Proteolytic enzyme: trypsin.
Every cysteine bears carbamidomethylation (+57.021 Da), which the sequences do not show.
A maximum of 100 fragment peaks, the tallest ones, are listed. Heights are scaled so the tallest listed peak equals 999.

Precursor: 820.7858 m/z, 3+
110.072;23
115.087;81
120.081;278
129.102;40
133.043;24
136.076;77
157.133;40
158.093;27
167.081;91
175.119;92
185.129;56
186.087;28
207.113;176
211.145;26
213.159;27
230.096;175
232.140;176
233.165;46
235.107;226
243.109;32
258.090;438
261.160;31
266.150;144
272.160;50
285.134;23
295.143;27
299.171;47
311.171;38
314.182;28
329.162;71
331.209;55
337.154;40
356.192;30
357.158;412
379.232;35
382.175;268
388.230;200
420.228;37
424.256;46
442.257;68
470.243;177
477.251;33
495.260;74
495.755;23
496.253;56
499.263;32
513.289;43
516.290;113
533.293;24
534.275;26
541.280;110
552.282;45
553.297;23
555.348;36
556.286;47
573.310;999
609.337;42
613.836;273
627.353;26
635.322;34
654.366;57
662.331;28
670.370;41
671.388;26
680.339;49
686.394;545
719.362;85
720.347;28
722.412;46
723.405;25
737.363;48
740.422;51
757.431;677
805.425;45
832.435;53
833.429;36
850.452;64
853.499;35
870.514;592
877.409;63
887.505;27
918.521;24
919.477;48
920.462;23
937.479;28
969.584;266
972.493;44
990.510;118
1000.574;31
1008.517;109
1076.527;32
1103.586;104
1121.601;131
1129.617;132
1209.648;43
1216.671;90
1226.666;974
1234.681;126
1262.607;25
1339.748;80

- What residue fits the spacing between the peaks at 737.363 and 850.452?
  The observed gap, 113.089, agrees with the residue mass of leucine or isoleucine (L/I), 113.084.

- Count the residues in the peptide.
  24 residues in total.

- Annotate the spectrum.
  y1 +R = 175.12, y2 +G = 232.14, y3 +V = 331.21, y4 +G = 388.23, y5 +Q = 516.29, y6 +G = 573.31, y7 +L = 686.39, y8 +A = 757.43, y9 +L = 870.51, y10 +V = 969.58, y11 +C = 1129.62, y12 +P = 1226.67, y12^2 = 613.84, y13 +L = 1339.75, b2 +SF = 235.11, b3 +F = 382.18, b4 +L = 495.26, b5 +G = 552.28, b6 +Q = 680.34, b7 +G = 737.36, b8 +L = 850.45, b9 +S = 937.48, b10 +A = 1008.52, b11 +L = 1121.60, b12 +L = 1234.68, y1-NH3 = 158.09, y3-NH3 = 314.18, y5-NH3 = 499.26, y6-NH3 = 556.29, y12-NH3 = 1209.65, b4-H2O = 477.25, b5-H2O = 534.28, b6-H2O = 662.33, b8-H2O = 832.44, b10-H2O = 990.51, b11-H2O = 1103.59, b12-H2O = 1216.67, a2 = 207.11, internal-AL-CO = 157.13, internal-AL = 185.13, internal-GQ = 186.09, internal-LP = 211.15, internal-VL = 213.16, internal-PC-CO = 230.10, internal-FL-CO = 233.17, internal-GQG = 243.11, internal-PC = 258.09, internal-FL = 261.16, internal-LSA = 272.16, internal-FF = 295.14, internal-LGQ = 299.17, internal-LGQG = 356.19, internal-PCV = 357.16, internal-LPCV = 470.24, internal-PCVLA = 541.28, internal-PCVLAL = 654.37, imm F = 120.08, imm C(cam) = 133.04

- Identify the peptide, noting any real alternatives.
  SFFLGQGLSALLPCVLALGQGVGR
Probability correct: 99%
Alternatives: -

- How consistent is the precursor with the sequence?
  The computed m/z is 820.7859; the error is therefore -0.1 ppm.

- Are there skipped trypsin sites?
  No missed sites.